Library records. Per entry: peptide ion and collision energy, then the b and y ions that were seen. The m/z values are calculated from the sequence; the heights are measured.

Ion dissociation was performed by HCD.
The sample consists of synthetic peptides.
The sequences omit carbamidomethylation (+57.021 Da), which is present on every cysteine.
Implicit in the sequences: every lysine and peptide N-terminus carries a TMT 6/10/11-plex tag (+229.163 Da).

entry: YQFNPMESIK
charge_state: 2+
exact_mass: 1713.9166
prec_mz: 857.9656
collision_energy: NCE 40
376.276 1.000 "y(1)"
393.234 0.500 "b(1)"
489.360 0.150 "y(2)"
521.292 0.450 "b(2)"
576.392 0.220 "y(3)"
668.361 0.210 "b(3)"
705.434 0.230 "y(4)"
782.403 0.350 "b(4)"
836.475 0.030 "y(5)"
879.456 0.030 "b(5)"
933.528 0.280 "y(6)"
1010.497 0.030 "b(6)"
1139.539 0.030 "b(7)"
1226.571 0.030 "b(8)"
//

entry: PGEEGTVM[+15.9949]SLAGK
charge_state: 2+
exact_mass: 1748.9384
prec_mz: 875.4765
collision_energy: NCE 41
376.276 0.720 "y(1)"
384.244 0.340 "b(2)"
433.297 0.970 "y(2)"
504.334 0.780 "y(3)"
513.287 0.960 "b(3)"
617.418 0.620 "y(4)"
642.330 0.690 "b(4)"
699.351 0.470 "b(5)"
704.450 0.420 "y(5)"
800.399 1.000 "b(6)"
899.467 0.520 "b(7)"
//

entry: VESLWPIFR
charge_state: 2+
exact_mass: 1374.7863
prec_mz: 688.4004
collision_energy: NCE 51
175.119 0.530 "y(1)"
322.187 0.110 "y(2)"
329.239 0.290 "b(1)"
435.271 0.020 "y(3)"
458.281 0.610 "b(2)"
532.324 0.160 "y(4)"
545.313 1.000 "b(3)"
658.397 0.420 "b(4)"
718.404 0.040 "y(5)"
831.488 0.010 "y(6)"
844.477 0.040 "b(5)"
918.520 0.020 "y(7)"
//

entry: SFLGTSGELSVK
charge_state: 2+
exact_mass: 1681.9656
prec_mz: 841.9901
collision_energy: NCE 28
317.202 0.440 "b(1)"
376.276 1.000 "y(1)"
464.271 0.480 "b(2)"
475.344 0.270 "y(2)"
562.376 0.420 "y(3)"
577.355 0.730 "b(3)"
634.376 0.200 "b(4)"
675.460 0.420 "y(4)"
683.893 0.030 "y(11)++"
735.424 0.310 "b(5)"
804.503 0.080 "y(5)"
822.456 0.250 "b(6)"
861.524 0.300 "y(6)"
948.556 0.310 "y(7)"
1008.520 0.280 "b(8)"
1049.604 0.150 "y(8)"
1106.625 0.510 "y(9)"
1121.604 0.180 "b(9)"
1208.636 0.190 "b(10)"
1219.710 0.210 "y(10)"
1307.704 0.140 "b(11)"
1366.778 0.120 "y(11)"
//

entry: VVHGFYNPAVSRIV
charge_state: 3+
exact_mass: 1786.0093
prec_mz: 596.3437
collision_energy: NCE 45
231.170 0.050 "y(2)"
283.187 0.930 "b(3)++"
311.697 0.650 "b(4)++"
329.239 0.480 "b(1)"
371.235 0.320 "y(7)++"
385.232 0.070 "b(5)++"
387.271 0.020 "y(3)"
428.307 1.000 "b(2)"
474.303 0.110 "y(4)"
523.785 0.020 "b(7)++"
565.366 0.120 "b(3)"
573.372 0.100 "y(5)"
622.387 0.170 "b(4)"
644.409 0.130 "y(6)"
741.462 0.290 "y(7)"
769.456 0.030 "b(5)"
855.505 0.040 "y(8)"
1018.568 0.010 "y(9)"
//

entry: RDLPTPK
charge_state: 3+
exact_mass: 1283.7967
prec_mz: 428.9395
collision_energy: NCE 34
193.639 0.030 "b(1)++"
237.168 0.290 "y(2)++"
251.153 0.730 "b(2)++"
307.695 0.170 "b(3)++"
336.218 0.020 "y(4)++"
356.221 0.150 "b(4)++"
376.276 0.290 "y(1)"
386.271 0.020 "b(1)"
406.745 0.250 "b(5)++"
455.271 0.010 "b(6)++"
473.328 1.000 "y(2)"
501.298 0.070 "b(2)"
574.376 0.070 "y(3)"
614.382 0.030 "b(3)"
671.429 0.080 "y(4)"
784.513 0.070 "y(5)"
812.483 0.040 "b(5)"
//

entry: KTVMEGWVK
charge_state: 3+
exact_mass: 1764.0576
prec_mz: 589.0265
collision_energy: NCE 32
294.218 0.110 "b(1)++"
344.742 0.260 "b(2)++"
376.276 0.820 "y(1)"
394.276 0.820 "b(3)++"
459.796 0.760 "b(4)++"
475.344 0.710 "y(2)"
524.317 1.000 "b(5)++"
552.828 0.590 "b(6)++"
645.868 0.550 "b(7)++"
661.423 0.220 "y(3)"
695.402 0.340 "b(8)++"
718.445 0.670 "y(4)"
787.544 0.100 "b(3)"
847.488 0.400 "y(5)"
978.528 0.450 "y(6)"
1047.627 0.080 "b(5)"
1077.596 0.080 "y(7)"
1104.649 0.140 "b(6)"
1178.644 0.090 "y(8)"
1290.728 0.080 "b(7)"
//

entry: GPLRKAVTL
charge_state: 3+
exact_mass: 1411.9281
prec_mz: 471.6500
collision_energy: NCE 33
233.150 0.500 "y(2)"
497.328 1.000 "b(3)"
563.879 0.167 "y(8)++"
//

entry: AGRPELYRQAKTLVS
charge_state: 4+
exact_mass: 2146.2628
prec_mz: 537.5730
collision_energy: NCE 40
106.050 0.150 "y(1)"
205.118 0.150 "y(2)"
257.669 1.000 "b(3)++"
301.207 0.150 "b(1)"
358.229 0.250 "b(2)"
370.716 0.350 "b(5)++"
391.563 0.250 "b(8)+++"
427.258 0.150 "b(6)++"
434.249 0.100 "b(9)+++"
508.790 0.200 "b(7)++"
577.014 0.050 "b(11)+++"
586.841 0.200 "b(8)++"
597.354 0.150 "y(13)+++"
610.697 0.100 "b(12)+++"
616.362 0.100 "y(14)+++"
647.888 0.200 "y(9)++"
648.391 0.200 "b(13)+++"
686.388 0.100 "b(10)++"
704.430 0.250 "y(10)++"
768.951 0.050 "y(11)++"
817.477 0.500 "y(12)++"
915.541 0.100 "b(12)++"
//

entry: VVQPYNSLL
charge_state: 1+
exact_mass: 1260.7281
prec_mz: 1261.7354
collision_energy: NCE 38
245.186 0.020 "y(2)"
329.239 1.000 "b(1)"
428.307 0.910 "b(2)"
556.366 0.840 "b(3)"
653.418 0.030 "b(4)"
706.377 0.020 "y(6)"
816.482 0.070 "b(5)"
930.525 0.070 "b(6)"
1017.557 0.040 "b(7)"
//